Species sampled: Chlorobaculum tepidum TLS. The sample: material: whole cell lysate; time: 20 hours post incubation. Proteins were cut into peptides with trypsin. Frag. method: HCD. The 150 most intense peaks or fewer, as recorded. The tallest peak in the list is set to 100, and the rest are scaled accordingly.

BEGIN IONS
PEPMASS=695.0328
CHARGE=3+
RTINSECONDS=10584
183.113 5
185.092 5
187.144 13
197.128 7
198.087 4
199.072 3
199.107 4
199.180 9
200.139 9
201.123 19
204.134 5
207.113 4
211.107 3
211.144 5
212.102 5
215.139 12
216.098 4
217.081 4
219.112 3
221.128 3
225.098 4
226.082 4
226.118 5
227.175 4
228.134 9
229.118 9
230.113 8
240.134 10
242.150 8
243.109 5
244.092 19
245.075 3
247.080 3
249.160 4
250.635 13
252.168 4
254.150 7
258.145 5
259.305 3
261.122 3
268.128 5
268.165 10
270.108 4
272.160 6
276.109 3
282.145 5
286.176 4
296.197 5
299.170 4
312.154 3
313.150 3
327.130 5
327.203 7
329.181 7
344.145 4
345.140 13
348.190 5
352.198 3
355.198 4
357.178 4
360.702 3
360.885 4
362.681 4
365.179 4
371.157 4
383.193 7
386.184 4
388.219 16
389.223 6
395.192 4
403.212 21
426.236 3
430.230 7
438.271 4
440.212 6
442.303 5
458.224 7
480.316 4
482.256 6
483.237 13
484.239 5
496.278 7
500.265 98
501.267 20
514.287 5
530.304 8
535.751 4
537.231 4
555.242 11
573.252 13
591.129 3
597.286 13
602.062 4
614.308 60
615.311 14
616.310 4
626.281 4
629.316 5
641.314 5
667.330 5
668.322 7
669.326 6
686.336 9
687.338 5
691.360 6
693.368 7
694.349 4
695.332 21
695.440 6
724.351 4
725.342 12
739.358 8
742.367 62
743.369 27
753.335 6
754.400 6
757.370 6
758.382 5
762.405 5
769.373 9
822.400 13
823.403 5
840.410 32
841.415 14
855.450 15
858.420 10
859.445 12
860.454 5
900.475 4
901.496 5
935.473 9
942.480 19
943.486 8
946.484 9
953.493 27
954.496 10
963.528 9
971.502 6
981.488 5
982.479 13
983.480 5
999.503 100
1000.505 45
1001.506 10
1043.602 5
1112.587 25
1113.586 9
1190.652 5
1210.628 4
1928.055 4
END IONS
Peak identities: y3 +PMR 403.212, y4 +P 500.265, y4++ 250.635, y5 +N 614.308, y6 +Q 742.367, y7 +I 855.450, y8 +S 942.480, y9 +G 999.503, y10 +I 1112.587, b3 +AGT 230.113, b4 +D 345.140, b5 +L 458.224, b6 +D 573.252, b7 +L 686.336, b8 +A 757.370, b9 +T 858.420, b10 +L 971.502, y3-NH3 386.184, y4-H2O 482.256, y4-NH3 483.237, y5-NH3 597.286, y6-NH3 725.342, y9-H2O 981.488, y9-NH3 982.479, b3-H2O 212.102, b4-H2O 327.130, b5-H2O 440.212, b6-H2O 555.242, b7-H2O 668.322, b8-H2O 739.358, b9-H2O 840.410, b10-H2O 953.493, b13-H2O 1210.628, a5 430.230, internal SI-H2O 183.113, internal TL-CO 187.144, internal TL-H2O 197.128, internal TD-H2O 199.072, internal LI-CO 199.180, internal SI 201.123, internal TL 215.139, internal TD 217.081, internal LI 227.175, internal DL 229.118, internal IGS-H2O 240.134, internal IQ 242.150, internal QN 243.109, internal IGS 258.145, internal LAT-H2O 268.165, internal LAT 286.176, internal SIQ 329.181, internal DLD 344.145, y4-NH3 iso1 484.239, y4 iso1 501.267, y5 iso1 615.311, y5 iso2 616.310, b7-H2O iso1 669.326, b7 iso1 687.338, y6 iso1 743.369, b9-H2O iso1 841.415, y8 iso1 943.486, b10-H2O iso1 954.496, y9-NH3 iso1 983.480, y9 iso1 1000.505, y9 iso2 1001.506, y10 iso1 1113.586
Candidate: AGTDLDLATLIGSIQNPPMR 0.99
Modified residues: none | Chemical formula: C89H151N25O30S | Precursor error: -0.7 ppm | Explained intensity: 68% | Bonds covered: 15 of 19 | Protein match: Helicase HerA central domain-containing protein (CT1094, Q8KDF6) | Location: 215-234 | Neutral mass: 2082.077 Da | Residues whose order the peaks leave open: A1-T3, P18-R20